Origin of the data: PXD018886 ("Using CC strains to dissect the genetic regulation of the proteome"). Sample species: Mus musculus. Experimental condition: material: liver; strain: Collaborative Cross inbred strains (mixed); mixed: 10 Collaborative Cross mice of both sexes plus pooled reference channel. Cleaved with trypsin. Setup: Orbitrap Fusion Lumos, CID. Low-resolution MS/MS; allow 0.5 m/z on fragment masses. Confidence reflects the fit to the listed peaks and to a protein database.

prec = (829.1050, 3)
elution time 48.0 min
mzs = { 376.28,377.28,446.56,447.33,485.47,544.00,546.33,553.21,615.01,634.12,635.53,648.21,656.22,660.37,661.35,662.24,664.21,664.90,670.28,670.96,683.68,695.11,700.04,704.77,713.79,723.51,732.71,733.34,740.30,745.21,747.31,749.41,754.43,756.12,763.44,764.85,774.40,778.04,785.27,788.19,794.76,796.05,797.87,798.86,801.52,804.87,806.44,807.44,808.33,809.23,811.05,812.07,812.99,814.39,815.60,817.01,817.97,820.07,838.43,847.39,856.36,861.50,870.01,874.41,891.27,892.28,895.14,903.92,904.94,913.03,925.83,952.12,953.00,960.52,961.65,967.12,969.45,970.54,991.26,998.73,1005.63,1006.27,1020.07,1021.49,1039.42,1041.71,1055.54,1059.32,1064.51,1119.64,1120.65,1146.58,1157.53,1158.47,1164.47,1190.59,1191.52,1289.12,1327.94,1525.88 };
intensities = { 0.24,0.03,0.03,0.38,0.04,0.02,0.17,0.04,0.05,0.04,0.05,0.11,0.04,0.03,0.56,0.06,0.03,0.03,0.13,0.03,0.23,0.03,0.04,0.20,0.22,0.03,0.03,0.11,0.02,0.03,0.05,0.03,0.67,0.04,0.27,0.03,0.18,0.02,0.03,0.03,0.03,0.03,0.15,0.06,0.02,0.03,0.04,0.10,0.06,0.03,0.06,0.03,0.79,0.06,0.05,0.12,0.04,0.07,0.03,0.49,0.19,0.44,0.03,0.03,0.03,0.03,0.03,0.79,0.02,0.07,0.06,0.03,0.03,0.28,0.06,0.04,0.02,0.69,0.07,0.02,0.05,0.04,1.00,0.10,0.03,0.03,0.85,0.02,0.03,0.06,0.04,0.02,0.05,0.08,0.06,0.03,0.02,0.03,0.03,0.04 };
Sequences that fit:
* (tmt)-AHDWVEEDQSVVSIDVAK(tmt) - 99%
Mods: a TMT 6/10/11-plex tag on the N-terminus and a TMT 6/10/11-plex tag on K18
Molecular formula: C104[13C]8H175N25[15N]2O36
Calculated monoisotopic mass: 2484.2902 Da
Error: +1.2 ppm
Intensity explained: 73%
Bond coverage: 11 of 17
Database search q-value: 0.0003
Species: Mus musculus
Residues the ladder does not order: A1-D3, W4-V5, E6-Q9
Fragment assignments: 1020.07 = b16^2 | 1055.54 = b17^2 | 812.99 = b12^2 | 903.92 = b14-H2O^2 | 970.54 = b15^2 | 754.43 = b11-H2O^2 | 661.35 = y4 | 847.39 = b13-H2O^2 | 861.50 = y6 | 447.33 = y2 | 960.52 = y7 | 763.44 = b11^2 | 376.28 = y1 | 713.79 = b10^2 | 704.77 = b10-H2O^2 | 856.36 = b13^2 | 774.40 = y5 | 546.33 = y3 | 670.28 = b9^2 | 913.03 = b14^2 | 961.65 = y7 iso1 | 662.24 = y4 iso1 | 967.12 = y15^2 | 553.21 = b3 | 838.43 = b5 | 377.28 = y1 iso1 | 1146.58 = y9